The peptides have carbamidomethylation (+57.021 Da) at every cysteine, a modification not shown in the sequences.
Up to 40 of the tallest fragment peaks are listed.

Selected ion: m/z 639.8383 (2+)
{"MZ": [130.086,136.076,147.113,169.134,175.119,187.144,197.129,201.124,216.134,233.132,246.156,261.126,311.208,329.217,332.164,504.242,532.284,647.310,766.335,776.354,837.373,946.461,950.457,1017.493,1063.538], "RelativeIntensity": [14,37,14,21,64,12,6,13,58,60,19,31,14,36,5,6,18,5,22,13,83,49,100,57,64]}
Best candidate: SKIIAFDEEAR (prob. 0.99)
Chemical formula: C56H91N15O19
Calculated mass: 1277.6616 Da
Precursor mass error: +0.4 ppm
Explained intensity: 57%
Bonds covered: 7 of 10
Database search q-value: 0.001
Order taken from the database: S1-K2, F6-D7
Fragment assignments: 175.119 is y1+, 216.134 is b2+, 246.156 is y2+, 311.208 is b3-H2O+, 329.217 is b3+, 504.242 is y4+, 766.335 is y6+, 837.373 is y7+, 950.457 is y8+, 1063.538 is y9+

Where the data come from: The digestion used trypsin. The instrument used was Q Exactive.